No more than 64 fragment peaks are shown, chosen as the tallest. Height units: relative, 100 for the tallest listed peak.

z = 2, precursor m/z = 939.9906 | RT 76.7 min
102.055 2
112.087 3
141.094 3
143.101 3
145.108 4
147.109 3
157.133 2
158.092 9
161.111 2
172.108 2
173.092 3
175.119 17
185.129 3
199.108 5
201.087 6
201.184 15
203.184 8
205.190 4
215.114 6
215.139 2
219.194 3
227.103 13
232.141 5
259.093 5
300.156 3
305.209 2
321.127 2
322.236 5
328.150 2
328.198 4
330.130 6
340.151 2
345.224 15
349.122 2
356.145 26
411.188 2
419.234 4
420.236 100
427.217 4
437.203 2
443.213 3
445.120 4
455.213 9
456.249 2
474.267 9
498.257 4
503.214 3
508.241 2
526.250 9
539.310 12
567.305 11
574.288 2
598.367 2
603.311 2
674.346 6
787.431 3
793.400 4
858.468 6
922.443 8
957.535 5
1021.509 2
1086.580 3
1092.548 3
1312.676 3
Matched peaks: 102.055 -> immonium E | 112.087 -> immonium R-NH3 | 157.133 -> internal AI-CO | 158.092 -> y1-NH3 | 173.092 -> internal AE-CO | 175.119 -> y1 | 185.129 -> internal AI | 199.108 -> internal PE-CO | 201.087 -> internal AE | 215.114 -> y2-NH3 | 227.103 -> internal PE | 232.141 -> y2 | 259.093 -> internal EE | 300.156 -> internal EVA | 305.209 -> cleaved tag | 328.198 -> y3-NH3 | 330.130 -> internal AEE | 345.224 -> y3 | 356.145 -> internal PEE | 420.236 -> b1 | 443.213 -> internal IAEE | 455.213 -> internal PEEV | 474.267 -> y4 | 503.214 -> internal FPEE | 526.250 -> internal PEEVA | 539.310 -> a2 | 567.305 -> b2 | 603.311 -> y5 | 674.346 -> y6 | 787.431 -> y7 | 793.400 -> b4 | 858.468 -> y8 | 922.443 -> b5 | 957.535 -> y9 | 1021.509 -> b6 | 1086.580 -> y10 | 1092.548 -> b7 | 1312.676 -> y12
Interpretation: [iTRAQ8plex]-DFPEEVAIAEELGR, probability 99%
Error: -0.6 ppm | Bonds covered: 12 of 13 | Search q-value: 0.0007 | Stretches of unproven order: P3-E4

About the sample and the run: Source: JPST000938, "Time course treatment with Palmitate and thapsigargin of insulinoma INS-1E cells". Sample source (organism): Rattus rattus. Conditions of this sample: material: INS-1E insulinoma cells; strain: INS-1E. Cleavage enzyme: trypsin. The instrument was LTQ Orbitrap Velos, and the fragmentation method was HCD.